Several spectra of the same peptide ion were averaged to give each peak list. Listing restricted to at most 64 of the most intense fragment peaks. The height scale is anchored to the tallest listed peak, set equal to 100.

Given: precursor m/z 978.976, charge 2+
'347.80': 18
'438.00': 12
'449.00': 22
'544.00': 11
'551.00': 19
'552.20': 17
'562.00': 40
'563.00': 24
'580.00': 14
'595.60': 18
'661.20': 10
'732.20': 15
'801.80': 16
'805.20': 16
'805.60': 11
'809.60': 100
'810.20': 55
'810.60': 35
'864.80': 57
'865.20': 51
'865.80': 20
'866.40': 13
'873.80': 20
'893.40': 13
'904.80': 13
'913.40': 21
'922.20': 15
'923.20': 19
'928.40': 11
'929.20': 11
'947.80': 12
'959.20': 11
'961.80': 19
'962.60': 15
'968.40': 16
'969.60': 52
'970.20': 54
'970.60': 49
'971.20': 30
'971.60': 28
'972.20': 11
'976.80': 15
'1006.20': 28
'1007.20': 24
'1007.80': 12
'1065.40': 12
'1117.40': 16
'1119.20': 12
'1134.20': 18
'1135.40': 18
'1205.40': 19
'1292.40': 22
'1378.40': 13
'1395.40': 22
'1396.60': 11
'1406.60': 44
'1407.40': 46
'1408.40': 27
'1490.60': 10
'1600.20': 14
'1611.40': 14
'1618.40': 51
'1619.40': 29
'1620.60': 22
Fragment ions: {"y(4)": 347.80, "y(5) +T": 449.00, "y(6) +L": 562.00, "y(7) +V": 661.20, "y(8) +A": 732.20, "y(10) +NC[Carbamidomethyl]": 1006.20, "y(11) +Q": 1134.20, "y(12) +A": 1205.40, "y(13) +S": 1292.40, "y(15) +GG": 1406.60, "y(17) +PD": 1618.40, "y(17)(2+)": 809.60, "y(18)(2+) +Q": 873.80, "y(19)(2+) +P": 922.20, "b(5)": 551.00, "b(11)": 1065.40, "b(14) +C[Carbamidomethyl]AV": 1395.40, "y(11)-NH3": 1117.40, "y(18)-H2O(2+)": 864.80, "b(9)-H2O": 805.20, "b(14)-NH3": 1378.40, "b(15)-H2O": 1490.60, "a(6)": 580.00, "precursor-H2O(2+)": 970.20, "b(14) 13C": 1396.60, "y(15) 13C": 1407.40, "y(17) 13C": 1619.40}
Sequence: LPQPDGGSAQNC[Carbamidomethyl]AVLTSGGK
Confidence: 99%
Chemical formula: C80H133N25O30S; Explained intensity: 49%; Order not fixed by the main ion series: P4-D5, S17-K20

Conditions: The sample under study is from Danio rerio. Spectra were acquired by CID fragmentation. Low-resolution MS/MS; allow 0.5 m/z on fragment masses.